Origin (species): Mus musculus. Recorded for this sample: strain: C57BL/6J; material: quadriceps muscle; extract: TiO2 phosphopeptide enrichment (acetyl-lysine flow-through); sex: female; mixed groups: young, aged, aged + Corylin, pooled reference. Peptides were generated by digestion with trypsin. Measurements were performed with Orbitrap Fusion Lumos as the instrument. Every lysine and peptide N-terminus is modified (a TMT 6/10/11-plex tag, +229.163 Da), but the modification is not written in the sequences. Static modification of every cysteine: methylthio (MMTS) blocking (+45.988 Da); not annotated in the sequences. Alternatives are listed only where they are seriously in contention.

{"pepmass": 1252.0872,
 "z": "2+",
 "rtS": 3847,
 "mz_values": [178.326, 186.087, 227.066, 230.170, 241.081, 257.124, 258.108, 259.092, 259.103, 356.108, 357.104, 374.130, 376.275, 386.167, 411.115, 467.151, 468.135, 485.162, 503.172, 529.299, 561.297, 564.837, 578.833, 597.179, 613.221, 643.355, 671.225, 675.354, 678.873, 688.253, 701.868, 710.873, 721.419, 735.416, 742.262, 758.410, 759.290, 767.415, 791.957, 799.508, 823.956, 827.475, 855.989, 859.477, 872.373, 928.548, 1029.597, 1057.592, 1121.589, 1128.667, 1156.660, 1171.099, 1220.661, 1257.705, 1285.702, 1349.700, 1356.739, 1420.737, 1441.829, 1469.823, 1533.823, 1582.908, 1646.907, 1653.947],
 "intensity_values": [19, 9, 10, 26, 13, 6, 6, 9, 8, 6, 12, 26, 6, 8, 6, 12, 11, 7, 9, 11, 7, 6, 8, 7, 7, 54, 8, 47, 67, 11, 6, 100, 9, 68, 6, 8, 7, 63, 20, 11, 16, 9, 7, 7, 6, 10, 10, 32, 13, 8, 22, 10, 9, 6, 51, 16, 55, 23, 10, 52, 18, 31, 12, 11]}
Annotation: 230.17 tag ion, 257.12 internal AGQ, 259.10 y3-H3PO4, 374.13 y4-H3PO4, 386.17 internal AGQE, 503.17 y5-H3PO4, 688.25 y7-H3PO4, 758.41 b9-H2O^2, 759.29 y8-H3PO4, 767.42 b9^2, 799.51 b3-CH4SO, 823.96 b10^2, 859.48 b11^2, 872.37 y9-H3PO4, 928.55 b4-CH4SO, 1057.59 b5-CH4SO, 1121.59 b5, 1156.66 b6-CH4SO, 1220.66 b6, 1285.70 b7-CH4SO, 1349.70 b7, 1356.74 b8-CH4SO, 1420.74 b8, 1469.82 b9-CH4SO, 1533.82 b9, 1582.91 b10-CH4SO, 1646.91 b10, 1653.95 b11-CH4SO
Best match: M(+15.99)KEEEVEALLAGQEDS(+79.97)NG
ID confidence: 0.99
Modifications: oxidation on M1 and phosphorylation on S16
Elemental formula: C95[13C]8H170N23[15N]2O42PS
Monoisotopic mass: 2502.1603 Da
Intensity explained: 48%
Cleavages seen: 7 of 17
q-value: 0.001
Protein's organism: Mus musculus
Measured neutral mass: 2502.160 Da
Residues whose order the peaks leave open: M1-E5, G12-G18